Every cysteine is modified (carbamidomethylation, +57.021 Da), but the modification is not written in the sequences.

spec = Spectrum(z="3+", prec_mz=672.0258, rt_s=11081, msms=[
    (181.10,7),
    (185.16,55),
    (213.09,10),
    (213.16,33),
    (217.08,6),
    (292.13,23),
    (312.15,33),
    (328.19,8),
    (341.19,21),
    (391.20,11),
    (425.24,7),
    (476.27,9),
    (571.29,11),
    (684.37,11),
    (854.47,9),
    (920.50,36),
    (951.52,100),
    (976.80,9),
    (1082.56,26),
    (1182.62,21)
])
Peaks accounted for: 185.16 -> a2, 213.16 -> b2, 217.08 -> internal-DT, 292.13 -> internal-YQ, 328.19 -> b3, 341.19 -> y3, 391.20 -> internal-YQV, 476.27 -> y9++, 571.29 -> y5, 684.37 -> y6, 854.47 -> y8, 951.52 -> y9, 1082.56 -> y10
Top candidate: IVDTIYQVMPGILTEHGK (very likely)
PTMs: none
Calculated monoisotopic mass: 2013.0605 Da
Share of listed intensity explained: 73%
Backbone bonds with an ion: 8 of 17
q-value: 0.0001
From protein: Citrate synthase (CSN1, B8CEG2)
Residues: 382-399
Neutral mass: 2013.056 Da

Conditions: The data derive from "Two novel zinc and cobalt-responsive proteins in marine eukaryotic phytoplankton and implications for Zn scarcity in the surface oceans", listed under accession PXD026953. Sample details: organism: Thalassiosira pseudonana; strain: CCMP1335; material: whole cells; treatment: zinc added (no cobalt); time: log phase; medium: EDTA-buffered trace metal seawater medium. Digestion of the proteins employed trypsin. Run on Q Exactive.